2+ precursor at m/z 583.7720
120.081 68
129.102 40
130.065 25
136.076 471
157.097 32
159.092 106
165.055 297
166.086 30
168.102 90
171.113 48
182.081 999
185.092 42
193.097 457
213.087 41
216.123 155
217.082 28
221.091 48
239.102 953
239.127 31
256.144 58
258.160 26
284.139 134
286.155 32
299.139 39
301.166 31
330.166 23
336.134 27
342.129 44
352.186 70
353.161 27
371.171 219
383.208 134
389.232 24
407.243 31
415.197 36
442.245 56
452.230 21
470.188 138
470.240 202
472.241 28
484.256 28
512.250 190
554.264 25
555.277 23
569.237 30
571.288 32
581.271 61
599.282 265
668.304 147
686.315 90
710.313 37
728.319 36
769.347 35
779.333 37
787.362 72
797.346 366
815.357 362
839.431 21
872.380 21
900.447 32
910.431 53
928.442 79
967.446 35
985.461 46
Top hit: SPWVESEIGY (very high, 99%)
Modified residues: none | Chemical formula: C54H75N11O18 | Theoretical neutral mass: 1165.5292 Da | Share of listed intensity explained: 75% | Backbone bonds with an ion: 8 of 9 | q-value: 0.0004 | Protein: Sulfotransferase 2A1 (SULT2A1, Q06520) | Residues: 75-84 | Taxon: Homo sapiens | Measured neutral mass: 1165.529 Da
Fragment assignments: 136.076 = Y immonium, 157.097 = a2, 159.092 = W immonium, 171.113 = int. IG, 182.081 = y1, 185.092 = b2, 217.082 = int. ES, 221.091 = y2-H2O, 239.102 = y2, 256.144 = int. PW-CO, 258.160 = int. WV-CO, 284.139 = int. PW, 286.155 = int. WV, 330.166 = int. SEI, 352.186 = y3, 353.161 = b3-H2O, 371.171 = b3, 383.208 = int. PWV, 415.197 = int. WVE, 442.245 = a4, 452.230 = b4-H2O, 470.240 = b4, 512.250 = int. PWVE, 571.288 = a5, 581.271 = b5-H2O, 599.282 = b5, 668.304 = b6-H2O, 686.315 = b6, 787.362 = a7, 797.346 = b7-H2O, 815.357 = b7, 900.447 = a8, 910.431 = b8-H2O, 928.442 = b8, 967.446 = b9-H2O, 985.461 = b9

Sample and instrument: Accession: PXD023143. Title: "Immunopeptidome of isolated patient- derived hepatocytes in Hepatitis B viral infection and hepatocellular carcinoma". The sample analysed here came from Homo sapiens. Peptides analyzed as is, no protease digest. Mass spectrometer: Orbitrap Fusion Lumos. Fragmentation method: HCD.